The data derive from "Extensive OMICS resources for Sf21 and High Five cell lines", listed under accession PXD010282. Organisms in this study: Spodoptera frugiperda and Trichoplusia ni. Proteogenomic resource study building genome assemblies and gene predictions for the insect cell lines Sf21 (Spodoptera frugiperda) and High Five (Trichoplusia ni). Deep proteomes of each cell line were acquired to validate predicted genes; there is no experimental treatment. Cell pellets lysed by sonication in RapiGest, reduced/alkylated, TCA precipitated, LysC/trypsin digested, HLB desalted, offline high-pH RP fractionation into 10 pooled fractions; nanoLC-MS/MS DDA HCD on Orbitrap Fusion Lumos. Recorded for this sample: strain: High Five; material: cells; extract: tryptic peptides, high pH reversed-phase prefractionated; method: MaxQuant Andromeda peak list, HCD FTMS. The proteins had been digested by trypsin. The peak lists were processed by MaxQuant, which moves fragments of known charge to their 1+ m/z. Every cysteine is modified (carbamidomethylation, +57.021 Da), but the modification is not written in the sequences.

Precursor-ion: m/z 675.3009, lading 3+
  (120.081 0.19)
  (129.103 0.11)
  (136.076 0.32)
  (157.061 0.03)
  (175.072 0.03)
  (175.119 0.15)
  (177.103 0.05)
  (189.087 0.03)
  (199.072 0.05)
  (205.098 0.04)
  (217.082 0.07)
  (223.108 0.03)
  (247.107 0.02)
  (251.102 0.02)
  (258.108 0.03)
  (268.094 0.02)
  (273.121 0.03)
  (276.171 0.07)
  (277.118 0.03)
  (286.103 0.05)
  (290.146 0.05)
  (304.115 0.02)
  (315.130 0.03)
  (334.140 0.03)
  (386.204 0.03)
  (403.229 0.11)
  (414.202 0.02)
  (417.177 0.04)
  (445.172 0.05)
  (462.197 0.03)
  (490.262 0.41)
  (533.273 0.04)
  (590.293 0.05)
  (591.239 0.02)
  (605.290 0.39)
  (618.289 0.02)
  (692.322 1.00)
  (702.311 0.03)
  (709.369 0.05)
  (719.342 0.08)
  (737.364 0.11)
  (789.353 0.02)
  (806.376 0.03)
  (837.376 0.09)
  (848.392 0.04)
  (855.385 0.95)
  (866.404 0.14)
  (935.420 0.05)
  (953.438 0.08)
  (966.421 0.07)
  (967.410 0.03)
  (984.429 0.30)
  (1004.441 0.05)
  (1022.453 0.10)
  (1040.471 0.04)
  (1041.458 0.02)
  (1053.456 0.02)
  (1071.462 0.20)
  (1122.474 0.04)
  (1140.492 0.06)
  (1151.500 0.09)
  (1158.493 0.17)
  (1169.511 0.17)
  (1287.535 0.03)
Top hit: FKQEGFESSEYSDSLDR
Conf.: 0.98
Elemental formula: C87H126N22O34 | Monoisotopic mass: 2022.8807 Da | Matched intensity: 92% | Cleavages seen: 14 of 16 | Source protein: Protein misato (LOC113502532, A0A7E5WIH3) | Protein's organism: Trichoplusia ni | Measured neutral mass: 2022.881 Da
Matched peaks:
- y1, 175.119
- y2, 290.146
- y3, 403.229
- y4, 490.262
- y5, 605.290
- y6, 692.322
- y7, 855.385
- y8, 984.429
- y9, 1071.462
- y10, 1158.493
- y11, 1287.535
- b2, 276.171
- b4, 533.273
- b5, 590.293
- b6, 737.364
- b7, 866.404
- b8, 953.438
- b9, 1040.471
- b10, 1169.511
- y2-NH3, 273.121
- y3-NH3, 386.204
- y7-H2O, 837.376
- y8-H2O, 966.421
- y8-NH3, 967.410
- y9-H2O, 1053.456
- y10-H2O, 1140.492
- b7-H2O, 848.392
- b8-H2O, 935.420
- b9-H2O, 1022.453
- b10-H2O, 1151.500
- a6, 709.369
- int. SS-H2O, 157.061
- int. SS, 175.072
- int. GF-CO, 177.103
- int. ES-CO, 189.087
- int. ES-H2O, 199.072
- int. GF, 205.098
- int. ES, 217.082
- int. YS-CO, 223.108
- int. YS, 251.102
- int. QE, 258.108
- int. FE, 277.118
- int. ESS-H2O, 286.103
- int. ESS, 304.115
- int. QEG, 315.130
- int. EGF, 334.140
- int. QEGF, 462.197
- Imm-F, 120.081
- Imm-Y, 136.076